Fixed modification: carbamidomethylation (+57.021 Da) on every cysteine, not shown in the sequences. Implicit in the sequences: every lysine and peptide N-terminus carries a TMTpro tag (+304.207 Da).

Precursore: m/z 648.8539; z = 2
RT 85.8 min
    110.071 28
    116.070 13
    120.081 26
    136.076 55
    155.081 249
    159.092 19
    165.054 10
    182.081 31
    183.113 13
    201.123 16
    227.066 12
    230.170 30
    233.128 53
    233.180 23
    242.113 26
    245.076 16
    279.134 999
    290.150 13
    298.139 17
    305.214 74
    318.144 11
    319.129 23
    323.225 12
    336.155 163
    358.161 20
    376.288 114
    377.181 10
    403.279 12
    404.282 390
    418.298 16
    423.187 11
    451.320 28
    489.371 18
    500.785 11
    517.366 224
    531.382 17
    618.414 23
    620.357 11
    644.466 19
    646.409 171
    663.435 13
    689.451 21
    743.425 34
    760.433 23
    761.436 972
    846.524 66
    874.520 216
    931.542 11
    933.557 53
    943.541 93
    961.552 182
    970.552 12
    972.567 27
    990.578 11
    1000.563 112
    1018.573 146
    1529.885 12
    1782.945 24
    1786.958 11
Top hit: VIEDLSGPY
Confidence: 0.99
Not ruled out: n/a
PTMs: only the fixed ones; Formula: C53[13C]7H94N10[15N]2O19; Mass error: -0.1 ppm; Explained intensity: 89%; Observed mass: 1295.693 Da
Assigned peaks:
    110.071 28 <unassigned>
    116.070 13 <unassigned>
    120.081 26 <unassigned>
    136.076 55 <immonium Y>
    155.081 249 <internal GP>
    159.092 19 <unassigned>
    165.054 10 <unassigned>
    182.081 31 <y1+>
    183.113 13 <internal LS-H2O>
    201.123 16 <internal LS>
    227.066 12 <internal ED-H2O>
    230.170 30 <unassigned>
    233.128 53 <unassigned>
    233.180 23 <unassigned>
    242.113 26 <internal SGP>
    245.076 16 <internal ED>
    279.134 999 <y2+>
    290.150 13 <unassigned>
    298.139 17 <unassigned>
    305.214 74 <cleaved tag>
    318.144 11 <y3-H2O+>
    319.129 23 <unassigned>
    323.225 12 <unassigned>
    336.155 163 <y3+>
    358.161 20 <internal IED>
    376.288 114 <a1+>
    377.181 10 <unassigned>
    403.279 12 <unassigned>
    404.282 390 <b1+>
    418.298 16 <unassigned>
    423.187 11 <y4+>
    451.320 28 <unassigned>
    489.371 18 <a2+>
    500.785 11 <unassigned>
    517.366 224 <b2+>
    531.382 17 <unassigned>
    618.414 23 <a3+>
    620.357 11 <unassigned>
    644.466 19 <unassigned>
    646.409 171 <b3+>
    663.435 13 <unassigned>
    689.451 21 <unassigned>
    743.425 34 <b4-H2O+>
    760.433 23 <unassigned>
    761.436 972 <b4+>
    846.524 66 <a5+>
    874.520 216 <b5+>
    931.542 11 <unassigned>
    933.557 53 <a6+>
    943.541 93 <b6-H2O+>
    961.552 182 <b6+>
    970.552 12 <unassigned>
    972.567 27 <unassigned>
    990.578 11 <a7+>
    1000.563 112 <b7-H2O+>
    1018.573 146 <b7+>
    1529.885 12 <unassigned>
    1782.945 24 <unassigned>
    1786.958 11 <unassigned>

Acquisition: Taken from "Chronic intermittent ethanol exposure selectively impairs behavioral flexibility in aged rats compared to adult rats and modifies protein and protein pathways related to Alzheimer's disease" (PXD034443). Organism of origin: Rattus norvegicus. Recorded for this sample: material: hippocampus; time: aged (70 weeks old at start); tmt mix: ethanol gavage and water gavage rats; fraction: 18. The digesting enzyme was trypsin. The measurements were made on Q Exactive HF.